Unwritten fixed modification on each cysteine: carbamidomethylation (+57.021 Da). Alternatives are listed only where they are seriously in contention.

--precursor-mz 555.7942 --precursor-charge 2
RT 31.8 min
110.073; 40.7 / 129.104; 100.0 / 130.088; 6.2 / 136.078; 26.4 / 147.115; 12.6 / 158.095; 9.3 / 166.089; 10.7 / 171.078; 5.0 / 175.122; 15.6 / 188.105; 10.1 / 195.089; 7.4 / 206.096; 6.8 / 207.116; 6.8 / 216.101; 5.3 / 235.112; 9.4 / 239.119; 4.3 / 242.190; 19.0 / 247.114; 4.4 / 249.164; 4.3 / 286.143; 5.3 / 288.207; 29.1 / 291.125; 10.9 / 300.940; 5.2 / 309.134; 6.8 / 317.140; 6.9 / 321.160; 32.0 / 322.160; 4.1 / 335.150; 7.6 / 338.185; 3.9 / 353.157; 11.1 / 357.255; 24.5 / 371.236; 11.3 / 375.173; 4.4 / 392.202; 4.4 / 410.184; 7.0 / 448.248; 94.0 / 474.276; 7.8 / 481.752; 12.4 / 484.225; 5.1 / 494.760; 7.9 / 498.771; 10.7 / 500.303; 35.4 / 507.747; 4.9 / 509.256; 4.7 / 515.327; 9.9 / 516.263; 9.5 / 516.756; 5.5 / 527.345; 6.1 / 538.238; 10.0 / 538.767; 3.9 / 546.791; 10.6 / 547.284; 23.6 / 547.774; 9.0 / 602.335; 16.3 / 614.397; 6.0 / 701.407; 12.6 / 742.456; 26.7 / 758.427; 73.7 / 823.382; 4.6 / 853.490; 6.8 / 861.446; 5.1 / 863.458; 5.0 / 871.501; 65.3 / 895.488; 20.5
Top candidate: NTHGVQGELR
Match probability: 99%
Alternative assignments: n/a
Chemical formula: C45H75N17O16 | Monoisotopic mass: 1109.5578 Da | Cleavages seen: 8 of 9 | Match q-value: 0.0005 | Source protein: Ribosome maturation factor RimM (rimM, A0A1D2JXD1) | Protein positions: 12-21 | Protein's organism: Brochothrix thermosphacta | Neutral mass: 1109.574 Da | Specificity: one end was not made by the enzyme
Interpreted peaks: 110.073 = immonium H, 158.095 = y1-NH3, 175.122 = y1, 188.105 = a2, 216.101 = b2, 288.207 = y2, 335.150 = b3-H2O, 410.184 = b4, 448.248 = y8++, 474.276 = y4, 498.771 = y9++, 509.256 = b5, 546.791 = prec-H2O++, 547.284 = prec-NH3++, 602.335 = y5, 701.407 = y6, 758.427 = y7, 823.382 = b8, 895.488 = y8

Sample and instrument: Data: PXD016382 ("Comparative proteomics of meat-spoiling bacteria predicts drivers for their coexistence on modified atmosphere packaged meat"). Recorded for this sample: material: bacterial cells; medium: meat simulation medium; time: exponential growth phase. Peptides were generated by digestion with trypsin. The mass spectrometer used was Q Exactive HF-X, with HCD as the fragmentation method.